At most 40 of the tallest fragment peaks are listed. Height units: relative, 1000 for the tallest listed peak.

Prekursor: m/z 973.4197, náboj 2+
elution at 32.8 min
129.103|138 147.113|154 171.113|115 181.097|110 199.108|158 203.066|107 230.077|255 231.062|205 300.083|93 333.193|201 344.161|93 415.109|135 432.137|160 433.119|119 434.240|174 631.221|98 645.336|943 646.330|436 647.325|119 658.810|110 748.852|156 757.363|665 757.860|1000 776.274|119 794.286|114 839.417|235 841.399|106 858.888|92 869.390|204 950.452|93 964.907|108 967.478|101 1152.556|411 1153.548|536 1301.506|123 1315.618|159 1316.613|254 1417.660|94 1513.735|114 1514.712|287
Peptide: N(deam)DSDPTYGQQGHPNTWK [65%]; else NDSDPTYGQ(deam)QGHPNTWK [30%]
Same sequence; the site is what is uncertain.
Protein: Lipoma-preferred partner (LPP, Q93052); Precursor neutral mass: 1944.825 Da
Marked peaks (best match): 129.103: y1-18; 147.113: y1; 171.113: int(PT-28); 181.097: int(PT-18); 199.108: int(PT); 203.066: a2; 231.062: b2; 300.083: b3-18; 333.193: y2; 415.109: b4-18; 433.119: b4; 434.240: y3; 631.221: b6; 645.336: y5; 748.852: y13-17(2+); 757.363: y13(2+); 757.860: y13(2+) M+1; 776.274: b7-18; 794.286: b7; 839.417: y7; 950.452: y8-17; 964.907: p-17(2+); 967.478: y8; 1152.556: y10; 1301.506: b12; 1315.618: y11; 1316.613: y11 M+1

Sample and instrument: Organism(s): Homo sapiens. Sample conditions: material: kidney tissue; method: LC-MS/MS, Q Exactive HF. The protein sample was treated with trypsin for digestion. The data were collected using HCD fragmentation.